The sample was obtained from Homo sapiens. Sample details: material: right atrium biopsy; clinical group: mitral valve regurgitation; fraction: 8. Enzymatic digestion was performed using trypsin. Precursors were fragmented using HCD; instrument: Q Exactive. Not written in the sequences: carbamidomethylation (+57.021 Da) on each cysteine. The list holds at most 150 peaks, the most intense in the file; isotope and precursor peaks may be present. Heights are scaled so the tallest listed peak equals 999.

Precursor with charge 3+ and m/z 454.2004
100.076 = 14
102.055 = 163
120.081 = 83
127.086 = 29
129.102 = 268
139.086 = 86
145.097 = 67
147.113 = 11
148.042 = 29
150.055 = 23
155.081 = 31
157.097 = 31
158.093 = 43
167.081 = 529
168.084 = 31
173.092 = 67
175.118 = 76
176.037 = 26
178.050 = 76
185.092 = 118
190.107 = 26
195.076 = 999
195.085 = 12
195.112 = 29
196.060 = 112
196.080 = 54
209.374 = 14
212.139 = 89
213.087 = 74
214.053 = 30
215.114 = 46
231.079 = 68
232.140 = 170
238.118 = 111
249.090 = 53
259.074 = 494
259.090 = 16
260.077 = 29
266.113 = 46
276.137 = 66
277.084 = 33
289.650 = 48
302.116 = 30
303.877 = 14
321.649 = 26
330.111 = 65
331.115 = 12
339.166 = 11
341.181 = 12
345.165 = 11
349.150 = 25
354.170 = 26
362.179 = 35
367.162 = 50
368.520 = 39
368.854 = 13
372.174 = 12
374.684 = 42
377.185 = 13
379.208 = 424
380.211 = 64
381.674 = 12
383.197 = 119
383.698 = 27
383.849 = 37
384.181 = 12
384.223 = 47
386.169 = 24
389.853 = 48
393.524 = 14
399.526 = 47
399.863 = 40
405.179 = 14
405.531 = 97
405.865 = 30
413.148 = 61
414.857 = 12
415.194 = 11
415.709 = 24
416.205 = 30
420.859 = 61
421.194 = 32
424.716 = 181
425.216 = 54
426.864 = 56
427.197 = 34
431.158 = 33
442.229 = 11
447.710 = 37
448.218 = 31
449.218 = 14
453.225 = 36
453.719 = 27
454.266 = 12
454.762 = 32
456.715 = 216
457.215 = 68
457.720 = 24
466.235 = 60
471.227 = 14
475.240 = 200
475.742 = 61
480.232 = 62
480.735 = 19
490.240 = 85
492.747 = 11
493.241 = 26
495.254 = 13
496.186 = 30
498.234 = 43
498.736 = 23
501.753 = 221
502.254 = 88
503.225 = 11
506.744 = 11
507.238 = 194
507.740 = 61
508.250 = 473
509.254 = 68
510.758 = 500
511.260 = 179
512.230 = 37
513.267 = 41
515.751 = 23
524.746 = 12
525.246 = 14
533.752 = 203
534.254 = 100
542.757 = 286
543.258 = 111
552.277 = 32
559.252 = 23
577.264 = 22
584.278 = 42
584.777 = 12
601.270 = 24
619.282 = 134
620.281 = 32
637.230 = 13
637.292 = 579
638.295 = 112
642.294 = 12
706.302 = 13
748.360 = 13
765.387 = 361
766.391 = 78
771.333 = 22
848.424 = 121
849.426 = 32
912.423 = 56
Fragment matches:
| m/z | ion |
|---|---|
| 175.12 | y1 +R |
| 232.14 | y2 +G |
| 379.21 | y3 +F |
| 190.11 | y3++ |
| 508.25 | y4 +E |
| 637.29 | y5 +E |
| 765.39 | y6 +K |
| 383.20 | y6++ |
| 912.42 | y7 +M[+15.9949] |
| 456.72 | y7++ |
| 507.24 | y8++ +T |
| 542.76 | y9++ +A |
| 277.08 | b2 +EM[+15.9949] |
| 158.09 | y1-NH3 |
| 215.11 | y2-NH3 |
| 362.18 | y3-NH3 |
| 490.24 | y4-H2O |
| 619.28 | y5-H2O |
| 748.36 | y6-NH3 |
| 374.68 | y6-NH3++ |
| 848.42 | y7-CH4SO |
| 424.72 | y7-CH4SO++ |
| 447.71 | y7-H2O++ |
| 475.24 | y8-CH4SO++ |
| 498.23 | y8-H2O++ |
| 510.76 | y9-CH4SO++ |
| 533.75 | y9-H2O++ |
| 213.09 | b2-CH4SO |
| 259.07 | b2-H2O |
| 330.11 | b3-H2O |
| 431.16 | b4-H2O |
| 102.06 | a1 |
| 249.09 | a2 |
| 145.10 | int. AT-CO |
| 155.08 | int. AT-H2O |
| 173.09 | int. AT |
| 259.09 | int. EE |
| 276.14 | int. M[+15.9949]K |
| 377.19 | int. TM[+15.9949]K |
| 405.18 | int. M[+15.9949]KE |
| 448.22 | int. ATM[+15.9949]K |
| 534.25 | int. KEEF |
| 120.08 | imm F |
| 260.08 | b2-H2O 13C |
| 331.12 | b3-H2O 13C |
| 380.21 | y3 13C |
| 383.70 | y6++ 13C |
| 425.22 | y7-CH4SO++ 13C |
| 449.22 | int. ATM[+15.9949]K 13C |
| 457.22 | y7++ 13C |
| 457.72 | y7++ 13C2 |
| 475.74 | y8-CH4SO++ 13C |
| 498.74 | y8-H2O++ 13C |
| 507.74 | y8++ 13C |
| 509.25 | y4 13C |
| 511.26 | y9-CH4SO++ 13C |
| 543.26 | y9++ 13C |
| 620.28 | y5-H2O 13C |
| 638.30 | y5 13C |
| 766.39 | y6 13C |
| 849.43 | y7-CH4SO 13C |
Call: EM[+15.9949]ATM[+15.9949]KEEFGR
Match confidence: near certain, 99%
PTMs: oxidation on M2 and oxidation on M5
Molecular formula: C55H89N15O21S2
Theoretical neutral mass: 1359.5799 Da
Precursor error: -0.4 ppm
Share of listed intensity explained: 59%
Backbone bonds with an ion: 9 of 10
Protein's organism: Homo sapiens
Precursor neutral mass: 1359.579 Da